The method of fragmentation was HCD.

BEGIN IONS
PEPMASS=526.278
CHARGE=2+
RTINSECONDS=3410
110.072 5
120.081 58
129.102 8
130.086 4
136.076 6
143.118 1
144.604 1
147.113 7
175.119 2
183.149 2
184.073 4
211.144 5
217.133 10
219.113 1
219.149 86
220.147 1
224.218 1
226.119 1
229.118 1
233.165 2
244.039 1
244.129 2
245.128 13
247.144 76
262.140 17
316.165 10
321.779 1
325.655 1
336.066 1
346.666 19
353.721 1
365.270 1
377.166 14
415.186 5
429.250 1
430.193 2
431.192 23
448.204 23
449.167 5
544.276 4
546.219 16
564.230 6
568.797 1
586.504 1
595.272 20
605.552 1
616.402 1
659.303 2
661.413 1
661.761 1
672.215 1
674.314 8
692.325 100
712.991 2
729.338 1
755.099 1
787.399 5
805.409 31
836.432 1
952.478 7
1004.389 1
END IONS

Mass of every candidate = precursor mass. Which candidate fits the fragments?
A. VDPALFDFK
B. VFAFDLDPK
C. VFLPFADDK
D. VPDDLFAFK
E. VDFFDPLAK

Result: C, VFLPFADDK. Matched b and y fragment ions: 2 for A, 4 for B, 10 for C, 2 for D and 2 for E.

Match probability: 99%
Marked peaks: 120.081 (imm(F)); 129.102 (y(1)-H2O); 130.086 (y(1)-NH3); 147.113 (y(1)); 183.149 (int LP-CO); 211.144 (int LP); 217.133 (int PF-CO); 219.113 (int FA); 219.149 (a(2)); 244.129 (y(2)-H2O); 245.128 (int PF); 247.144 (b(2)); 262.140 (y(2)); 316.165 (int PFA); 346.666 (y(6)²⁺); 377.166 (y(3)); 429.250 (int LPFA); 430.193 (y(4)-H2O); 431.192 (int PFAD); 448.204 (y(4)); 449.167 (int FADD); 546.219 (int PFADD); 595.272 (y(5)); 674.314 (y(6)-H2O); 692.325 (y(6)); 787.399 (y(7)-H2O); 805.409 (y(7)); 952.478 (y(8))